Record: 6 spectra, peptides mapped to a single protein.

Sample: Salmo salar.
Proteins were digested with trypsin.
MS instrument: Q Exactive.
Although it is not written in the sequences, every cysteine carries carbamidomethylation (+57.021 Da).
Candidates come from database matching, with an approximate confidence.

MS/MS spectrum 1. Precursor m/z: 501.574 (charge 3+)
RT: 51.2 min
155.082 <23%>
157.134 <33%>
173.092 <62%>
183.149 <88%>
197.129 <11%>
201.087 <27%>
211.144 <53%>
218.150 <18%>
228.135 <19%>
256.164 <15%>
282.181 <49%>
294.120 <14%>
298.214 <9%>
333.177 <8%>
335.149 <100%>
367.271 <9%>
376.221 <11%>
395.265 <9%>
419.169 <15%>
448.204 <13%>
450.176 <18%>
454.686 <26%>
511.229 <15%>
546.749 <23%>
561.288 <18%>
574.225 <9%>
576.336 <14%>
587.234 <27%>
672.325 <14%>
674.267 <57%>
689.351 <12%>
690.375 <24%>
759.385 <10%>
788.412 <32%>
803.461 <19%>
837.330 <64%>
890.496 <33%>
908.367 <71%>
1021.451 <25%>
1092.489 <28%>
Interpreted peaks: 335.149 (y2); 450.176 (y3); 587.234 (y4); 294.120 (y4++); 674.267 (y5); 837.330 (y6); 419.169 (y6++); 908.367 (y7); 454.686 (y7++); 1021.451 (y8); 511.229 (y8++); 1092.489 (y9); 546.749 (y9++); 201.087 (b2); 173.092 (a2); 183.149 (PL-CO internal); 211.144 (PL internal); 256.164 (ALA internal); 282.181 (PLA internal); 298.214 (LAL internal); 395.265 (PLAL internal)
Possible peptides:
- AEPLALAYSHDCR [0.99]

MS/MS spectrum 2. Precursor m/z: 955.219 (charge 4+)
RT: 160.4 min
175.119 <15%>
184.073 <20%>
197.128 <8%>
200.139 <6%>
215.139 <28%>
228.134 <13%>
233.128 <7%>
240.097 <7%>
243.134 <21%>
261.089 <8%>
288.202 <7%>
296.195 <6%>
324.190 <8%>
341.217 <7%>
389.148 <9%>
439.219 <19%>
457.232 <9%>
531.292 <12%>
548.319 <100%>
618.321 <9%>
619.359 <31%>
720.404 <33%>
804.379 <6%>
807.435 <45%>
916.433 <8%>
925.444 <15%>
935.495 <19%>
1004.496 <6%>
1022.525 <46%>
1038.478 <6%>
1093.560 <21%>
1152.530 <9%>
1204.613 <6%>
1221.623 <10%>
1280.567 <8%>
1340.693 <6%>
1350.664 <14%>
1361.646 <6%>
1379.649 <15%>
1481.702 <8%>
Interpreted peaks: 175.119 (y1); 288.202 (y2); 548.319 (y4); 619.359 (y5); 720.404 (y6); 807.435 (y7); 935.495 (y8); 1022.525 (y9); 1093.560 (y10); 1221.623 (y11); 1350.664 (y12); 1481.702 (y13); 243.134 (b2); 457.232 (b4); 925.444 (b16++); 531.292 (y4-NH3); 324.190 (b3-H2O); 439.219 (b4-H2O); 1361.646 (b11-H2O); 916.433 (b16-H2O++); 215.139 (a2); 200.139 (LN-CO internal); 228.134 (LN internal); 261.089 (ME internal); 341.217 (INL internal); 389.148 (MEQ internal)
Possible peptides:
- ELVDIFQSHFYGGLNEFINLMEQASQSTAPYIR [0.99]

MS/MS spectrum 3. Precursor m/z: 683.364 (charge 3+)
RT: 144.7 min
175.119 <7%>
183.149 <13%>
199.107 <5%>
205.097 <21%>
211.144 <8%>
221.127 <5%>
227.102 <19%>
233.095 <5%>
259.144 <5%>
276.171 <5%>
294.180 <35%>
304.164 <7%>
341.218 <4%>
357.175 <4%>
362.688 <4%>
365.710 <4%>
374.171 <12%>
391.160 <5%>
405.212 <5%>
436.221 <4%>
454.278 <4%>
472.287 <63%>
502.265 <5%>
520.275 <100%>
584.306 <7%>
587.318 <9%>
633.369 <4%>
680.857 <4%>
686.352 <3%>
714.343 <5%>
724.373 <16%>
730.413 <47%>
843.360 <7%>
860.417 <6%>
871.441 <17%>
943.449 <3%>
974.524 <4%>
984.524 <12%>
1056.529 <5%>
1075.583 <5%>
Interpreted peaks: 294.180 (y2); 520.275 (y4); 730.413 (y6); 365.710 (y6++); 1075.583 (y9); 341.218 (b3); 584.306 (b5); 860.417 (b7); 276.171 (y2-H2O); 405.212 (y3-H2O); 502.265 (y4-H2O); 724.373 (y12-NH3++); 714.343 (b6-NH3); 1056.529 (b9-H2O); 183.149 (LP-CO internal); 199.107 (PE-CO internal); 211.144 (LP internal); 227.102 (PE internal); 233.095 (TM internal); 357.175 (NLE internal); 374.171 (PEF internal); 391.160 (ENF internal)
Possible peptides:
- LNLENFEITMLPIPEFK [0.99]

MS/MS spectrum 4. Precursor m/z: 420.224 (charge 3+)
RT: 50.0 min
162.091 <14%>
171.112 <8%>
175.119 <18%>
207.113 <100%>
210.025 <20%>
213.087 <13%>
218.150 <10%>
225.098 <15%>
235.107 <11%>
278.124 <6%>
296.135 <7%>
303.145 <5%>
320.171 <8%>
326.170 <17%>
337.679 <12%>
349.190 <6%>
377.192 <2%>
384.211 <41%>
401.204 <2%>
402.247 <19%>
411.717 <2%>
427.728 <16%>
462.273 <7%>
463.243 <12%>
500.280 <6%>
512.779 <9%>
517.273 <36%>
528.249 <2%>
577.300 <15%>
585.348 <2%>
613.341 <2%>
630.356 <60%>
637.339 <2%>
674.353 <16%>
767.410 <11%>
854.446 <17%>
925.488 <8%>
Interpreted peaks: 175.119 (y1); 402.247 (y3); 517.273 (y4); 630.356 (y5); 767.410 (y6); 384.211 (y6++); 854.446 (y7); 427.728 (y7++); 925.488 (y8); 463.243 (y8++); 512.779 (y9++); 235.107 (b2); 207.113 (a2); 171.112 (VA internal); 225.098 (SH internal); 278.124 (ASH-H2O internal); 296.135 (ASH internal)
Possible peptides:
- SFVASHLDNIR [0.99]

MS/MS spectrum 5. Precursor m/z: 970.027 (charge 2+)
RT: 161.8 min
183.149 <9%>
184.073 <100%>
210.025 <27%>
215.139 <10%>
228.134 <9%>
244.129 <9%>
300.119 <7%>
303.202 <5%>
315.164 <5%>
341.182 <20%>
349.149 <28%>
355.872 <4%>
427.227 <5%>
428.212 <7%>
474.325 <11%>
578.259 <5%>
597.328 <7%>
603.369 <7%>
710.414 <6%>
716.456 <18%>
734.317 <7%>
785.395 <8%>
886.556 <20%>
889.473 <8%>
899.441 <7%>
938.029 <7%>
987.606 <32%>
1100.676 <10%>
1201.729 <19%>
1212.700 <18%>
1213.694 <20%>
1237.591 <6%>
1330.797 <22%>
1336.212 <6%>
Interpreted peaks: 474.325 (y4); 603.369 (y5); 716.456 (y6); 886.556 (y8); 987.606 (y9); 1100.676 (y10); 1201.729 (y11); 1330.797 (y12); 349.149 (b3); 938.029 (p-CH4SO++); 315.164 (SNL internal)
Possible peptides:
- FSNLM[Oxidation]ETITGIIETLIK [0.99]

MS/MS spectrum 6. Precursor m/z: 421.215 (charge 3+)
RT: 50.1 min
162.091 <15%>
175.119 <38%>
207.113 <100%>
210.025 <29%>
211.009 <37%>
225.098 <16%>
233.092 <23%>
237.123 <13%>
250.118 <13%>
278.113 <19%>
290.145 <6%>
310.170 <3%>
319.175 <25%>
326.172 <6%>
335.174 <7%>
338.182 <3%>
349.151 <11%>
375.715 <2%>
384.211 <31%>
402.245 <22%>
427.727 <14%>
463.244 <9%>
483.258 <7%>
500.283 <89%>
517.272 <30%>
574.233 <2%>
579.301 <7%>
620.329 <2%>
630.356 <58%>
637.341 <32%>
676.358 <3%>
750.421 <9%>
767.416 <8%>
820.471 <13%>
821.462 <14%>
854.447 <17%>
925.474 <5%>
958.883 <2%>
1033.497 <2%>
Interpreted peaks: 175.119 (y1); 290.145 (y2); 500.283 (y4); 637.341 (y5); 319.175 (y5++); 750.421 (y6); 375.715 (y6++); 821.462 (y7); 278.113 (b2); 483.258 (y4-NH3); 310.170 (y5-H2O++); 250.118 (a2); 326.172 (PLD internal); 349.151 (NYA internal)
Possible peptides:
- YNYAIHPLDR [0.99]
Likely co-fragmented peptide: SFVASHLDNIR (3+), giving 402.245 (y3); 517.272 (y4); 630.356 (y5); 767.416 (y6); 854.447 (y7)

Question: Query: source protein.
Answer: Apolipoprotein B-100 (apoba, A0A1S3SQ44).